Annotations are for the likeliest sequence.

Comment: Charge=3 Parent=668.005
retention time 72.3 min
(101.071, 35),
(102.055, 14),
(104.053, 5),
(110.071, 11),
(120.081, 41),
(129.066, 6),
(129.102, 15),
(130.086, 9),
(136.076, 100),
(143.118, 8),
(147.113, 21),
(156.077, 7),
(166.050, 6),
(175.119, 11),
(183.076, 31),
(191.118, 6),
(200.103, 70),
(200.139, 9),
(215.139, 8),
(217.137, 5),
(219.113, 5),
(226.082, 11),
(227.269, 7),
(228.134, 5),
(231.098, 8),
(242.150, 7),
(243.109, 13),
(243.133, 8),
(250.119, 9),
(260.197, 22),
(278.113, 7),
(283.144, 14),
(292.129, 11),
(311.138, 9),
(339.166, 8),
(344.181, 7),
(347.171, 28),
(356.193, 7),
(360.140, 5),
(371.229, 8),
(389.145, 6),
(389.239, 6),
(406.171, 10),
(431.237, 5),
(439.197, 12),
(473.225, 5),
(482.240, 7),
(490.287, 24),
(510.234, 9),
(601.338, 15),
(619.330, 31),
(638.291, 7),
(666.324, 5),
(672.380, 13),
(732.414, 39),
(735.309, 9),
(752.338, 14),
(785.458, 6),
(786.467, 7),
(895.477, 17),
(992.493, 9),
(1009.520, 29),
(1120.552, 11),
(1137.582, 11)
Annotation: 101.071 imm(Q), 102.055 imm(E), 120.081 imm(F), 129.102 y1-H2O, 130.086 y1-NH3, 136.076 imm(Y), 147.113 y1, 183.076 b2-NH3, 200.103 b2, 200.139 internal NL-CO, 215.139 internal LE-CO, 228.134 internal NL, 231.098 internal ET, 242.150 internal LQ, 243.109 internal QN, 243.133 internal LE, 250.119 internal NY-CO, 260.197 y2, 278.113 internal NY, 283.144 internal FY-CO, 292.129 internal YQ, 311.138 internal FY, 344.181 internal LET, 347.171 b3, 356.193 internal QNL, 360.140 internal ETE, 371.229 y3-H2O, 389.239 y3, 406.171 internal YQN, 439.197 internal QFY, 473.225 internal LETE, 482.240 a4, 490.287 y4, 510.234 b4, 619.330 y5, 638.291 b5, 732.414 y6, 735.309 b6-NH3, 752.338 b6, 895.477 y7, 992.493 y8-NH3, 1009.520 y8, 1120.552 y9-NH3, 1137.582 y9
Potential peptides:
1. AQFYQNLQNYLETELK: 99%
PTMs: none; Monoisotopic mass: 2000.9844 Da; Bonds covered: 14 of 15; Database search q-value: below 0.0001; Neutral mass: 2000.993 Da; Order not fixed by the main ion series: A1-Q2

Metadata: Protein cleavage by trypsin. Fragmentation was carried out by HCD.